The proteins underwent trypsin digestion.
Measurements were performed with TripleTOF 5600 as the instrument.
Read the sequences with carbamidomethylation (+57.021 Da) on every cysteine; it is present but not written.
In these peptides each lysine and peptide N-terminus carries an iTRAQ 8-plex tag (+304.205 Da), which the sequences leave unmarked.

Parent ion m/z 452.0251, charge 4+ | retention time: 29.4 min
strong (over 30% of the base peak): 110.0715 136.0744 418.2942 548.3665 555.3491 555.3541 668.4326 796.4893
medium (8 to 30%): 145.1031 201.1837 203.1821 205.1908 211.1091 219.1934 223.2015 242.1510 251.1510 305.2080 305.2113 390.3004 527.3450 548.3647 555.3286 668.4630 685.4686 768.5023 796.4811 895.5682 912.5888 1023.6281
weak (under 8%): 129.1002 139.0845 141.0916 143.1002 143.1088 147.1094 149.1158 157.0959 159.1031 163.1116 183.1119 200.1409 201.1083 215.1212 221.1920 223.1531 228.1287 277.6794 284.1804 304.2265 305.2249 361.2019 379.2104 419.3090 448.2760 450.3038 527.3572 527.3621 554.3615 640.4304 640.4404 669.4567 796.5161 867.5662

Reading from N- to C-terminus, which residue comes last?
K, lysine.

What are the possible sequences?
IHLQVQYAPK (prob. 99%)

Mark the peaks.
418.29 (b1), 136.07 (Y immonium), 796.49 (b4), 555.35 (b2), 668.43 (b3), 548.37 (y2), 110.07 (H immonium), 895.57 (b5), 768.50 (a4), 1023.63 (b6), 305.21 (cleaved tag), 390.30 (a1), 251.15 (internal-HL), 867.57 (a5), 448.28 (b5^2+), 527.36 (a2), 223.15 (internal-HL-CO), 640.44 (a3)

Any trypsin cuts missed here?
The peptide contains none.

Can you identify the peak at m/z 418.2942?
It is b1 at m/z 418.2942: the first residue (I), charge 1+.

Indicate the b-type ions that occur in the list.
b1, b2, b3, b4, b5 and b6.